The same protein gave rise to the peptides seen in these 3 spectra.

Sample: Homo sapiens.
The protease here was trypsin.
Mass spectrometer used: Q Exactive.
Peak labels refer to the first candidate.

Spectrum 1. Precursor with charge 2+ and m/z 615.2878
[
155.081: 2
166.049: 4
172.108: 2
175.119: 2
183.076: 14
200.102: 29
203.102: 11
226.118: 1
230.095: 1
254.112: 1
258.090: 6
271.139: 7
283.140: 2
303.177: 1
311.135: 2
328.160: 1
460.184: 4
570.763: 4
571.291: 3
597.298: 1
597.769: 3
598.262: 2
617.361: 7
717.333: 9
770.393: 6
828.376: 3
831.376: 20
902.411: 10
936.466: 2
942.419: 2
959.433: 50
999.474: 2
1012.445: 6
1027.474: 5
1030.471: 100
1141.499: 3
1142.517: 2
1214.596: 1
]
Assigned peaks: 203.102 y2 +PS | 460.184 y4 +PC(cam) | 717.333 y6 +TR | 831.376 y7 +N | 902.411 y8 +A | 959.433 y9 +G | 1030.471 y10 +A | 200.102 b2 +AQ | 271.139 b3 +A | 328.160 b4 +G | 770.393 b8 | 1027.474 b10 +PC(cam) | 1141.499 y11-17 | 570.763 y11-18^2+ | 183.076 b2-17 | 254.112 b3-17 | 311.135 b4-17 | 172.108 a2 | 999.474 a10 | 230.095 int. PC(cam)-28 | 258.090 int. PC(cam)
Top candidate: AQAGANTRPC(cam)PS
Probability: 99%

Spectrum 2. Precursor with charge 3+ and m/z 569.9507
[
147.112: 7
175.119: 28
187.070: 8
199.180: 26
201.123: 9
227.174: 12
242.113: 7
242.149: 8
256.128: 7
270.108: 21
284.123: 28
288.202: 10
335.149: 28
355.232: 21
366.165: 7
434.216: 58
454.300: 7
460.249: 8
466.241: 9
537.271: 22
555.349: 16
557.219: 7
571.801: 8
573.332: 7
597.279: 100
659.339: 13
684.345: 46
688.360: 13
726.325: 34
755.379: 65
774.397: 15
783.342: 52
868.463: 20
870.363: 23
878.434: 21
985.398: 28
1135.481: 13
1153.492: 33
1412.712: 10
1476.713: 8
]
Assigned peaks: 175.119 y1 +R | 335.149 y2 +C(cam) | 434.216 y3 +V | 597.279 y4 +Y | 726.325 y5 +E | 783.342 y6 +G | 985.398 y8 +DS | 1153.492 y10 +PA | 227.174 b2 +LL | 355.232 b3 +Q | 454.300 b4 +V | 555.349 b5 +T | 1135.481 y10-18 | 199.180 a2 | 187.070 int. AD | 201.123 int. VT | 242.149 int. LQ | 284.123 int. PAD | 557.219 int. PADSGE
Top candidate: LLQVTPADSGEYVC(cam)R
Probability: 99%

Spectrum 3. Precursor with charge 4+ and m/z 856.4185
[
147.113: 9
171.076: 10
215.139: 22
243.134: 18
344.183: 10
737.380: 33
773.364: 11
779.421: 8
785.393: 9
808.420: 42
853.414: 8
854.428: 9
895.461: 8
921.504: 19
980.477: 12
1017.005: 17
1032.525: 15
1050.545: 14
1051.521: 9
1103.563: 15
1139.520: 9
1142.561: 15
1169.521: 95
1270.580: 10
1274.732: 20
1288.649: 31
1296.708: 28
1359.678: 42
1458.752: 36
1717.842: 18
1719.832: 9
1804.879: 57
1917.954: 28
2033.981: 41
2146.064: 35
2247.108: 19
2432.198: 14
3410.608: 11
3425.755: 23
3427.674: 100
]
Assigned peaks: 147.113 y1 +K | 895.461 y7 | 1032.525 y8 +H | 1103.563 y9 +A | 1288.649 y11 +GQ | 1359.678 y12 +A | 1458.752 y13 +V | 779.421 y14^2+ +V | 1717.842 y15 +C(cam) | 1804.879 y16 +S | 1917.954 y17 +L | 1017.005 y18^2+ +D | 2146.064 y19 +L | 2247.108 y20 +T | 2432.198 y22 +GQ | 854.428 y23^3+ +E | 243.134 b2 +IE | 773.364 b8-18 | 215.139 a2
Top candidate: IESSSSTVAEGQTLDLSC(cam)VVAGQAHAQVTWYK
Probability: 99%

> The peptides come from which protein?
Basement membrane-specific heparan sulfate proteoglycan core protein (HSPG2, P98160).